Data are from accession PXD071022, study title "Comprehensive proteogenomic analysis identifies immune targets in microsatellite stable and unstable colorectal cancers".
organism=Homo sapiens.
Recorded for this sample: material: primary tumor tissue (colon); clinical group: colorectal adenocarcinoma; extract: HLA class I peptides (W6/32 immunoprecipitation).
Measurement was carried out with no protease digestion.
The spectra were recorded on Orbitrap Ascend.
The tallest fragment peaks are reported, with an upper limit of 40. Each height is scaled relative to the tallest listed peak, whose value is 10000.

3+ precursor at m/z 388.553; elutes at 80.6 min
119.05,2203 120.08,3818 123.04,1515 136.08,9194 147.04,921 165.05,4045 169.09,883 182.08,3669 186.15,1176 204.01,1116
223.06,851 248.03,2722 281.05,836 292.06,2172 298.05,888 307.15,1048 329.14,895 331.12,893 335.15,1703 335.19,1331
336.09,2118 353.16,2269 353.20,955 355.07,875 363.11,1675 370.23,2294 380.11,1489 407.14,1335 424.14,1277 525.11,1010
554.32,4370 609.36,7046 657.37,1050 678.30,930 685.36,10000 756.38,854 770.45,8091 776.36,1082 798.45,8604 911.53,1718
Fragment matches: 182.08 = y1; 554.32 = b4; 685.36 = b5; 798.45 = b6; 911.53 = b7; 657.37 = a5; 770.45 = a6; 120.08 = imm F; 136.08 = imm Y
Peptide: FLRHMILAY (confidence 99%)
Chemical formula: C56H86N14O11S
Monoisotopic mass: 1162.6321 Da
Bonds covered: 5 of 8
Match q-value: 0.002
Precursor neutral mass: 1162.637 Da
Residues the ladder does not order: F1-H4